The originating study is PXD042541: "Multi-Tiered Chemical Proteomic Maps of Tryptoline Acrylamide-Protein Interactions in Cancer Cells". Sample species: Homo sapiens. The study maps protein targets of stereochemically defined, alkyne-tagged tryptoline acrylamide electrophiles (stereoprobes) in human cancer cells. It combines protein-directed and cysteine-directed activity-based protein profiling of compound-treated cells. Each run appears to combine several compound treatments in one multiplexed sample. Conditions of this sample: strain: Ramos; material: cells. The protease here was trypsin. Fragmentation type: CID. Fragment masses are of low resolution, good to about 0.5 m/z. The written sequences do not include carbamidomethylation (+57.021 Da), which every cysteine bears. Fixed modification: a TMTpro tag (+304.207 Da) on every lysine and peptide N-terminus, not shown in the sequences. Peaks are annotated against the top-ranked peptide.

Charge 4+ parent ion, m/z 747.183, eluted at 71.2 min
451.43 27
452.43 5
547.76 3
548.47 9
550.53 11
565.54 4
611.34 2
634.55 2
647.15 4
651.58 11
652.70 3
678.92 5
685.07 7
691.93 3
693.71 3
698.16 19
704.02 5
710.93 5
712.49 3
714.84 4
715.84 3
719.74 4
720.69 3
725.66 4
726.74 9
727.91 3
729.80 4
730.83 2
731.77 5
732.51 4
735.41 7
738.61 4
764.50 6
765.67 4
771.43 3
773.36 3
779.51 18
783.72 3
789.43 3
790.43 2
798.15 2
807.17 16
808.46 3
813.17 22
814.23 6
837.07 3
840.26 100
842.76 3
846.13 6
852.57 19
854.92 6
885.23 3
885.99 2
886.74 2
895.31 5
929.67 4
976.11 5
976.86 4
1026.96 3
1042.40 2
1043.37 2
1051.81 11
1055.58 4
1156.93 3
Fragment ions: 451.43 (y1), 550.53 (y2), 651.58 (y3), 764.50 (y4), 452.43 (y1 M+1), 652.70 (y3 M+1)
Call: KNAALDAQSAEDQTGLLTVK (99%)
PTMs: only the fixed ones; Theoretical neutral mass: 2984.6964 Da; Share of listed intensity explained: 13%; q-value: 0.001; From protein: Zinc finger protein with KRAB and SCAN domains 4 (ZKSCAN4, Q969J2); Position in protein: 7-26